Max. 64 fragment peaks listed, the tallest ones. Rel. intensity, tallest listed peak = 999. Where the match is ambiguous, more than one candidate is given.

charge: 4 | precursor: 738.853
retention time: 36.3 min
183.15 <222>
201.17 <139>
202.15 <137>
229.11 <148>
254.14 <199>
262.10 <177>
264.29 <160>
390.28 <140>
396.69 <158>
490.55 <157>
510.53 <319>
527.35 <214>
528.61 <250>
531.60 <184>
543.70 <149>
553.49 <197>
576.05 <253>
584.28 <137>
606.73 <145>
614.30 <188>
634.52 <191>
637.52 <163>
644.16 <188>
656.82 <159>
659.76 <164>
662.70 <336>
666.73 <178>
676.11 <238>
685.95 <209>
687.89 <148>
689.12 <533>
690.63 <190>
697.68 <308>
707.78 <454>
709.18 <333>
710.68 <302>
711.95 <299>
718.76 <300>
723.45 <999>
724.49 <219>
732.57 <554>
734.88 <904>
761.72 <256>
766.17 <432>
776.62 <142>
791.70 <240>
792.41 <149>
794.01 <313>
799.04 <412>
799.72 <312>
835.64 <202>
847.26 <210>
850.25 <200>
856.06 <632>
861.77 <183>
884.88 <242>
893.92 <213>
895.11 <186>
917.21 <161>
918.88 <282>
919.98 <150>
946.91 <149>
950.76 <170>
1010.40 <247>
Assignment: ISAVQKDENGADKQVNSIYM[Oxidation]MSHSGAR (prob. 50%) / ISAVQKDENGADKQVNSIYMM[Oxidation]SHSGAR (prob. 50%)
The doubt is over which residue is modified.
Protein: DNA-directed RNA polymerase subunit beta' (rpoC, A9W8N9) | Residues: 711-737 | Observed mass: 2951.383 Da
Labelled peaks (top candidate): 390.28 [y4]; 527.35 [y5]; 264.29 [y5^2]; 614.30 [y6]; 734.88 [y13^2]; 799.04 [y14^2]; 656.82 [y18^3]; 201.17 [b2]; 792.41 [b15^2]; 229.11 [y2-NH3]; 183.15 [b2-H2O]; 254.14 [b3-H2O]

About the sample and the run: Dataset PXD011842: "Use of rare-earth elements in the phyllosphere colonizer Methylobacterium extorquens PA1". The sample was obtained from Methylorubrum extorquens PA1. Recorded for this sample: strain: PA1; material: bacterial cells. The protease used was trypsin. Fragmentation was carried out by HCD, with Orbitrap Fusion as the instrument. MS2 resolution: low (0.5 m/z tolerance).